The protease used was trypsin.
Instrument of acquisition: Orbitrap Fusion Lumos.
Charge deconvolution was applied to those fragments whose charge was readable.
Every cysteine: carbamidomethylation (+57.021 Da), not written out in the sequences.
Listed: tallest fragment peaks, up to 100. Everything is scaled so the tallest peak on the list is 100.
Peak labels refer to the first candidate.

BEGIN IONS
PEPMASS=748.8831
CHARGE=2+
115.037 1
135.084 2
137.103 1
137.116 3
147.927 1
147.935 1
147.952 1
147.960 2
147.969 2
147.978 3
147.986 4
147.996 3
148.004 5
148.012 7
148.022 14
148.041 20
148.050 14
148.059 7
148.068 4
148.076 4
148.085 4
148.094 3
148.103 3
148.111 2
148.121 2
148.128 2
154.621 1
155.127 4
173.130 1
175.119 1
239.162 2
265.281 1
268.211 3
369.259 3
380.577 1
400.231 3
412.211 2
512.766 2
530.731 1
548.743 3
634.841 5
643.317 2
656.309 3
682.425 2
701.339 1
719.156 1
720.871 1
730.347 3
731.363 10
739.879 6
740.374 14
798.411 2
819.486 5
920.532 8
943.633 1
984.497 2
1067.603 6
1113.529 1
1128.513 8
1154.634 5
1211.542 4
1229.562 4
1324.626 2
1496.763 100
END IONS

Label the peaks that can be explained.
y1-H2O 137.116 | y1 155.127 | y2 268.211 | y3 369.259 | y11²⁺ 634.841 | y6 682.425 | parent-H2O²⁺ 739.879 | parent-NH3²⁺ 740.374 | y7 819.486 | y8 920.532 | y9 1067.603 | b11 1128.513 | y10 1154.634 | b12-H2O 1211.542 | b12 1229.562 | b13-H2O 1324.626 | parent 1496.763

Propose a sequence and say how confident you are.
GGNNSFTHEALTLK[Label:13C(6)15N(2)]
How sure: 99%

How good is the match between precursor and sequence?
Theory gives m/z 748.8828; the error is then +0.4 ppm.

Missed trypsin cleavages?
No site was missed.

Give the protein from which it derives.
Signal recognition particle receptor subunit alpha (SRPRA, P08240), residues 42 to 55.

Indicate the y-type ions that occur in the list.
y1, y2, y3, y6, y7, y8, y9, y10 and y11.